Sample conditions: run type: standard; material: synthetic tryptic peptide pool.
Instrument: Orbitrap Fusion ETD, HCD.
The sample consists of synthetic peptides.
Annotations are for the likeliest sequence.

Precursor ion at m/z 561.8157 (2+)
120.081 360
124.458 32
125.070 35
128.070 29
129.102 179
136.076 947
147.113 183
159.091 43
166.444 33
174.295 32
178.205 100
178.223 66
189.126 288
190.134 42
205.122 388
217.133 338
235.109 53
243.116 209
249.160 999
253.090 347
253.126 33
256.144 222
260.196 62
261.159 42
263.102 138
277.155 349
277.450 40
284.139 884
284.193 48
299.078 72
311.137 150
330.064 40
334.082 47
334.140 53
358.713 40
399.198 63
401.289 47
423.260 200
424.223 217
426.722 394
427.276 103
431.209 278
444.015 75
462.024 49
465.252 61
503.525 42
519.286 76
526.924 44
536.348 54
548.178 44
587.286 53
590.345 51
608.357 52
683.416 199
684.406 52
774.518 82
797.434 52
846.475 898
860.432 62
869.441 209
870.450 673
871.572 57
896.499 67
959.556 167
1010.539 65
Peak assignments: 147.113 = y(1) +K | 260.196 = y(2) +L | 423.260 = y(3) +Y | 536.348 = y(4) +L | 683.416 = y(5) +F | 846.475 = y(6) +Y | 959.556 = y(7) +L | 277.155 = b(2) +YL | 587.286 = b(4) +YF | 129.102 = y(1)-H2O | 249.160 = a(2) | 424.223 = LYF internal | 120.081 = imm(F) | 136.076 = imm(Y)
Peptide call: YLYFLYLK, confident
Modifications: none; Molecular formula: C60H83N9O12; Theoretical neutral mass: 1121.6161 Da; Precursor mass error: +0.6 ppm; Bonds covered: 7 of 7; Measured neutral mass: 1121.617 Da; Residues the ladder does not order: none